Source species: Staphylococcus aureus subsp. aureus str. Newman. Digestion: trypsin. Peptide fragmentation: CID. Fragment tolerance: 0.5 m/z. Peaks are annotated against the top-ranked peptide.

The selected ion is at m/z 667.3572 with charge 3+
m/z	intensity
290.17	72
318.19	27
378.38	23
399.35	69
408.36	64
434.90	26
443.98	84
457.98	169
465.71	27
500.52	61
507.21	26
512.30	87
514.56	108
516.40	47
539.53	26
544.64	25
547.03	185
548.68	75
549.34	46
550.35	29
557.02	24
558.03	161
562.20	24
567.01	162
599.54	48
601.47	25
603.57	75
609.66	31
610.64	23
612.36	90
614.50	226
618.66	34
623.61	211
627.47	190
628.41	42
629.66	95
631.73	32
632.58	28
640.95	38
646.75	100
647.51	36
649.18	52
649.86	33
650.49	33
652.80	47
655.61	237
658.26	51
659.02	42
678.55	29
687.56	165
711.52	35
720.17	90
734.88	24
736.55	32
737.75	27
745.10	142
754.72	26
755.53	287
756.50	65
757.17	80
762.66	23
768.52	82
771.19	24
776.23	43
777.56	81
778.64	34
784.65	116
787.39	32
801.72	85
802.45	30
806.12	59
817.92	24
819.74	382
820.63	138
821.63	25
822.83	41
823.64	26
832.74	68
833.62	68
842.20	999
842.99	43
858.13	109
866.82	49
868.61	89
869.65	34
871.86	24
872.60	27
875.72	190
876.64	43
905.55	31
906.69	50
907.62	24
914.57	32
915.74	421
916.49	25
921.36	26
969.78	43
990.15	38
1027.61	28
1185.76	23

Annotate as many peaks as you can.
{"755.53": "y6", "614.50": "b11-18^2", "623.61": "b11^2", "627.47": "y5", "875.72": "y15^2", "687.56": "b12^2", "567.01": "b10^2", "558.03": "b10-18^2", "745.10": "b13^2", "858.13": "b15^2", "629.66": "b6 or y16^3", "868.61": "y7", "512.30": "y4", "801.72": "b14^2", "399.35": "y3", "756.50": "y6 isotope", "969.78": "y8", "628.41": "y5 isotope", "869.65": "y7 isotope", "1185.76": "y10"}

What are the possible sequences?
{"LHLGHAWDTTLQDIITR(+10.01)": "almost certain, 99%"}

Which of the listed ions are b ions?
b10, b11, b12, b13, b14 and b15.